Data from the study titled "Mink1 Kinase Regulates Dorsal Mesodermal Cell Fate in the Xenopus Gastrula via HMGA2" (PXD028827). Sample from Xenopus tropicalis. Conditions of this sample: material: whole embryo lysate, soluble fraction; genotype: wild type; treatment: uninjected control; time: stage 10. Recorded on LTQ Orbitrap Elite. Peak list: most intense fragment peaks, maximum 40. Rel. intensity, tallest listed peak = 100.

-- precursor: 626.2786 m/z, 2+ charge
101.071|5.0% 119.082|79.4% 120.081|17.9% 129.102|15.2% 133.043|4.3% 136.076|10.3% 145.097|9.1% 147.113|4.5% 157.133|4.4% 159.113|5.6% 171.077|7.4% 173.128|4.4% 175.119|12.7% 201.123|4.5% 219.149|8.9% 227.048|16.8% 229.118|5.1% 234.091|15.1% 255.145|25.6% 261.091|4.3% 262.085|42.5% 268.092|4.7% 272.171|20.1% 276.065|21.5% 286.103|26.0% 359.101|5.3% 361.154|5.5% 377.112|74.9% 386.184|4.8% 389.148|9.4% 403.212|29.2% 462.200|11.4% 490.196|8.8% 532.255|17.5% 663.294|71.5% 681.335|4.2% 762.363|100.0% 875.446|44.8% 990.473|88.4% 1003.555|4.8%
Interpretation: TC[+57.0215]DIVMQ[+0.9840]MPR
Assignment confidence: 0.99
Mods: carbamidomethylation on C2 and deamidation on Q7 | Calculated monoisotopic mass: 1250.5458 Da
Peak assignments: 762.363 (y_6+); 990.473 (y_8+); 377.112 (b_3+); 663.294 (y_5+); 875.446 (y_7+); 262.085 (b_2+); 403.212 (y_3+); 255.145 (y_2-NH3+); 276.065 (int C[+57.0215]D); 272.171 (y_2+); 532.255 (y_4+); 234.091 (a_2+); 175.119 (y_1+); 462.200 (a_4+); 389.148 (int C[+57.0215]DI); 490.196 (b_4+); 359.101 (b_3-H2O+); 229.118 (int DI); 386.184 (y_3-NH3+); 201.123 (int DI-CO); 133.043 (imm(C(cam))); 261.091 (int MQ[+0.9840])